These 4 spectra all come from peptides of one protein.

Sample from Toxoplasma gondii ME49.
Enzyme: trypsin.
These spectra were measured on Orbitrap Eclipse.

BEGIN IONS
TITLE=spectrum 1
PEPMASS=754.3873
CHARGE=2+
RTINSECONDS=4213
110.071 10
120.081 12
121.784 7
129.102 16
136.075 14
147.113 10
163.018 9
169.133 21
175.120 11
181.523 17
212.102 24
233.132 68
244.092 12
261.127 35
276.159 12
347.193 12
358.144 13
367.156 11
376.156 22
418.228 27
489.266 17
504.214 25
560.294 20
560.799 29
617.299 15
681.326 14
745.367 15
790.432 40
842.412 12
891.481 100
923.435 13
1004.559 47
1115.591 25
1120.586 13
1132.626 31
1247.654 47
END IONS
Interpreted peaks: {"147.11": "y1+", "276.16": "y2+", "347.19": "y3+", "418.23": "y4+", "489.27": "y5+", "790.43": "y8+", "891.48": "y9+", "1004.56": "y10+", "1132.63": "y11+", "1247.65": "y12+", "261.13": "b2+", "376.16": "b3+", "504.21": "b4+", "617.30": "b5+", "129.10": "y1-H2O+", "1115.59": "y11-NH3+", "358.14": "b3-H2O+", "233.13": "a2+", "244.09": "int. DQ"}
Best match: M[Oxidation]LDQLTSTLAAAEK, probability 0.99

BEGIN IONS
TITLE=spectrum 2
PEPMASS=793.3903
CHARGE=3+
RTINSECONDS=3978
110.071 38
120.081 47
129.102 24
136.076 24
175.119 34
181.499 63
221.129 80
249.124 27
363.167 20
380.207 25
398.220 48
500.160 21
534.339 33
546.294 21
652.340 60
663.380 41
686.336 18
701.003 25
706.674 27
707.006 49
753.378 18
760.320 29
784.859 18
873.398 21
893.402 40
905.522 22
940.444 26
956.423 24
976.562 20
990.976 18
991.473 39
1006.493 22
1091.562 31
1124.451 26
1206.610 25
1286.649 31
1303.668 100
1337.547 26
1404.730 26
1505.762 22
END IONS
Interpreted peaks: {"175.12": "y1+", "534.34": "y4+", "663.38": "y5+", "905.52": "y7+", "976.56": "y8+", "546.29": "y9++", "1206.61": "y10+", "1303.67": "y11+", "652.34": "y11++", "1404.73": "y12+", "1505.76": "y13+", "753.38": "y13++", "990.98": "y17++", "706.67": "y18+++", "398.22": "b3+", "760.32": "b6+", "873.40": "b7+", "1286.65": "y11-NH3+", "380.21": "b3-H2O+", "956.42": "b8-H2O+", "500.16": "int. HSDC[Carbamidomethyl]", "110.07": "imm H", "120.08": "imm F", "707.01": "y18+++ iso1", "991.47": "y17++ iso1"}
Best match: LFHSDC[Carbamidomethyl]ITTPDDANKEFVIR, probability 0.99

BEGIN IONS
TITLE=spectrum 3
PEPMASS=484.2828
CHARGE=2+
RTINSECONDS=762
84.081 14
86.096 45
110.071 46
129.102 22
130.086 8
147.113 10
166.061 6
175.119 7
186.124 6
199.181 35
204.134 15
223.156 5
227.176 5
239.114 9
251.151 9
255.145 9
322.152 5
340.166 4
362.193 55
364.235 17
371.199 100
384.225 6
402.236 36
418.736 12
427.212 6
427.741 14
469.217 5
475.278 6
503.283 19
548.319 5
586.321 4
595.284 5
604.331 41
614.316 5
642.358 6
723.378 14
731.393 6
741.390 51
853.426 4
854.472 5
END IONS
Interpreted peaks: {"147.11": "y1+", "204.13": "y2+", "402.24": "y4+", "503.28": "y5+", "604.33": "y6+", "741.39": "y7+", "371.20": "y7++", "854.47": "y8+", "427.74": "y8++", "227.18": "b2+", "364.24": "b3+", "129.10": "y1-H2O+", "130.09": "y1-NH3+", "186.12": "y2-H2O+", "384.23": "y4-H2O+", "586.32": "y6-H2O+", "723.38": "y7-H2O+", "362.19": "y7-H2O++", "418.74": "y8-H2O++", "548.32": "b5-H2O+", "199.18": "a2+", "475.28": "precursor-H2O++", "223.16": "int. IH-CO", "239.11": "int. HT", "251.15": "int. IH", "84.08": "imm K-NH3", "86.10": "imm L/I", "110.07": "imm H"}
Best match: IIHTTPTGK, probability 0.99

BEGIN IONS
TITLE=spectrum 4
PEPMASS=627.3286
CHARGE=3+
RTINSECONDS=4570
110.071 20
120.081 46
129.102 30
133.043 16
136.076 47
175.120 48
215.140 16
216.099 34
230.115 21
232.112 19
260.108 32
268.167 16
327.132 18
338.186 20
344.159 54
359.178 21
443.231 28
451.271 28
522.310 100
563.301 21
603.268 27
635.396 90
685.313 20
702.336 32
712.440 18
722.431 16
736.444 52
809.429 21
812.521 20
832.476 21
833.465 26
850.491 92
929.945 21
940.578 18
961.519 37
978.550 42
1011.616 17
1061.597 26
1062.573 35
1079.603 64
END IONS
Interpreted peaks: {"175.12": "y1+", "338.19": "y2+", "451.27": "y3+", "522.31": "y4+", "635.40": "y5+", "736.44": "y6+", "850.49": "y7+", "978.55": "y8+", "1079.60": "y9+", "216.10": "b2+", "344.16": "b3+", "443.23": "b4+", "603.27": "b5+", "702.34": "b6+", "832.48": "y7-H2O+", "833.47": "y7-NH3+", "961.52": "y8-NH3+", "1061.60": "y9-H2O+", "1062.57": "y9-NH3+", "327.13": "b3-NH3+", "685.31": "b6-NH3+", "215.14": "int. TL", "230.12": "int. TQ", "232.11": "int. VC[Carbamidomethyl]-CO", "260.11": "int. VC[Carbamidomethyl]", "359.18": "int. VC[Carbamidomethyl]V", "133.04": "imm C(cam)", "136.08": "imm Y"}
Best match: TNQVC[Carbamidomethyl]VVTQNTLALYR, probability 0.99

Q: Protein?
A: PH domain-containing protein (TGME49_202120, S8GEJ5).

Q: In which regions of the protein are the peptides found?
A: MLDQLTSTLAAAEK (380-393), LFHSDCITTPDDANKEFVIR (905-924), TNQVCVVTQNTLALYR (968-983), IIHTTPTGK (1014-1022).

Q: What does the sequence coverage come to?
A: 4%, that is 59 of 1322 residues.